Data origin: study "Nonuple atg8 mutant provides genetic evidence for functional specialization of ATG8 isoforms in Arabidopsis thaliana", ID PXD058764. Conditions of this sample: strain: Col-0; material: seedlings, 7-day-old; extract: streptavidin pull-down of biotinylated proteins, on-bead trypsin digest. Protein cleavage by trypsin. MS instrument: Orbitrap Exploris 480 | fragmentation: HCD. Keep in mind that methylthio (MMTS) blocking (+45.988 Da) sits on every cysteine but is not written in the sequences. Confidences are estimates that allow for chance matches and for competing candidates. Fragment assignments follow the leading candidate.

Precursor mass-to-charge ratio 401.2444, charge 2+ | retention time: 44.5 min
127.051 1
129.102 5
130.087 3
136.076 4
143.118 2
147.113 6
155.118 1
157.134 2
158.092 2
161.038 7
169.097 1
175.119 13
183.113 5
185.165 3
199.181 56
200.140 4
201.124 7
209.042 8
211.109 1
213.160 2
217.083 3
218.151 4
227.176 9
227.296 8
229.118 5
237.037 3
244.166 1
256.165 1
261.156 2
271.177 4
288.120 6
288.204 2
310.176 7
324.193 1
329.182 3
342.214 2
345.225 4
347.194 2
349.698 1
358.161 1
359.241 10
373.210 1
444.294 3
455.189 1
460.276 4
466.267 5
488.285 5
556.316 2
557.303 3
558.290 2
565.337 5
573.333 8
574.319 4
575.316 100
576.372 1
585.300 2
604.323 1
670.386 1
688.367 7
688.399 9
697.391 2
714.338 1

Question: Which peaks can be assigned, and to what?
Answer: 575.32 (y5); 199.18 (a2); 175.12 (y1); 359.24 (y3); 688.40 (y6); 227.18 (b2); 201.12 (internal IS); 288.12 (internal SEA); 183.11 (internal IS-18); 488.29 (y4); 271.18 (y2-17); 217.08 (internal SE); 557.30 (y5-18); 342.21 (y3-17); 558.29 (y5-17); 158.09 (y1-17); 288.20 (y2); 670.39 (y6-18)

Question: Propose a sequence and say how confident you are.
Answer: LISEAIR
Match confidence: 0.99

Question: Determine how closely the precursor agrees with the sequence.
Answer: The theoretical value, m/z 401.2451, yields a relative error of -1.7 ppm.

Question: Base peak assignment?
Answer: You are looking at y5 at m/z 575.316, which corresponds to the last 5 residues (SEAIR), charge 1+.

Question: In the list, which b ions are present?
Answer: b2.

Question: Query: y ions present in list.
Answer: y1, y2, y3, y4, y5 and y6.